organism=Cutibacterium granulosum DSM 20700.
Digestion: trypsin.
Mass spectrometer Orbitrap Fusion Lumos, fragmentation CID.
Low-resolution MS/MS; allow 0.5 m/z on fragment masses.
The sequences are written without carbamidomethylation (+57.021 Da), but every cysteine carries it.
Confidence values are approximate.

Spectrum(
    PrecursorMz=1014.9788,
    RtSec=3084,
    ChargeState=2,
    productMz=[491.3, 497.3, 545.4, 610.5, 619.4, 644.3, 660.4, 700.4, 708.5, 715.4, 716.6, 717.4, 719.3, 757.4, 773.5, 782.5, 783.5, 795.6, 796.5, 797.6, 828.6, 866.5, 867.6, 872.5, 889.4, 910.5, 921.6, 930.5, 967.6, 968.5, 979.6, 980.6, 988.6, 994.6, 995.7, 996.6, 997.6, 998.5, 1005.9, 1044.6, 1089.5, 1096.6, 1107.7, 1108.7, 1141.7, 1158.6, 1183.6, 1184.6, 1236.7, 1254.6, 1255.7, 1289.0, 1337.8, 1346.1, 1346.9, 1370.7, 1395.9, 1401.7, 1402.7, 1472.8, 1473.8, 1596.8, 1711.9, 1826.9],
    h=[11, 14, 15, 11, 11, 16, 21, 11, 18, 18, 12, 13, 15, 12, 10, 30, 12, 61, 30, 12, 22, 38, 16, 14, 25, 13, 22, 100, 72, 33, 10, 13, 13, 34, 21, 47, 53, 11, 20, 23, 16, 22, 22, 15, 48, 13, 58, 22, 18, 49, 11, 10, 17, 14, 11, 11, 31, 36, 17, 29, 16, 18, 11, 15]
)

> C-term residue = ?
Lysine, symbol K.

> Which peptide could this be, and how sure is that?
GEALSVAFASEGQYQDTGAK
Chance of being right: 99%
Competing matches: none close

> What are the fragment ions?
[(491.3, "y5"), (619.4, "y6"), (782.5, "y7"), (910.5, "y8"), (967.6, "y9"), (1096.6, "y10"), (1183.6, "y11"), (1254.6, "y12"), (1401.7, "y13"), (1472.8, "y14"), (610.5, "b7-H2O"), (757.4, "b8-H2O"), (828.6, "b9-H2O"), (1044.6, "b11-H2O"), (1005.9, "p-H2O++"), (783.5, "y7 M+1"), (968.5, "y9 M+1"), (1184.6, "y11 M+1"), (1255.7, "y12 M+1"), (1402.7, "y13 M+1"), (1473.8, "y14 M+1")]

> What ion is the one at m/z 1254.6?
Peak at m/z 1254.6, assigned y12: the last 12 residues (ASEGQYQDTGAK), charge 1+.

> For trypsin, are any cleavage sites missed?
No.

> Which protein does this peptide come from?
Fe-S cluster assembly protein SufB (L860_05210, A0A9X5R1B2), residues 331 to 350 (other genes whose proteins hold it: 1).

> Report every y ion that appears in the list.
y5, y6, y7, y8, y9, y10, y11, y12, y13 and y14.